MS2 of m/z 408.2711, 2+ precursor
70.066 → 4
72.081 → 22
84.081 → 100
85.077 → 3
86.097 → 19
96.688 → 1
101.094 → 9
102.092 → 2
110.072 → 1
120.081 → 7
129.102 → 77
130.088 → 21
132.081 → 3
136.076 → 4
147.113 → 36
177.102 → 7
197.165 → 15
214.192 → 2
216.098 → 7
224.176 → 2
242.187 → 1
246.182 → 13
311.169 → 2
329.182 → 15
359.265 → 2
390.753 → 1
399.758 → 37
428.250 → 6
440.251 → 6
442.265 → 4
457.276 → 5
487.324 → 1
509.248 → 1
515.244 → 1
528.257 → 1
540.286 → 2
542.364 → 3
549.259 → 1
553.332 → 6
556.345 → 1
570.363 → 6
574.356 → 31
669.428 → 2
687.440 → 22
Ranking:
- KISQIVK: confident
Modified residues: none; Calculated monoisotopic mass: 814.5276 Da; Share of listed intensity explained: 87%; Bond coverage: 6 of 6; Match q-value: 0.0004; Measured neutral mass: 814.528 Da
Annotated peaks: 72.081 imm. V, 84.081 imm. K-NH3, 86.097 imm. L/I, 129.102 y1-H2O, 130.088 y1-NH3, 147.113 y1, 214.192 a2, 216.098 int(SQ), 224.176 b2-H2O, 242.187 b2, 246.182 y2, 311.169 int(ISQ-H2O), 329.182 int(ISQ), 359.265 y3, 399.758 parent-NH3²⁺, 428.250 int(SQIV), 440.251 b4-NH3, 442.265 int(ISQI), 457.276 b4, 487.324 y4, 542.364 a5, 553.332 b5-NH3, 556.345 y5-H2O, 570.363 b5, 574.356 y5, 669.428 b6, 687.440 y6

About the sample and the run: Source organism: Xenopus laevis. The digestion used trypsin. Spectra from Q Exactive.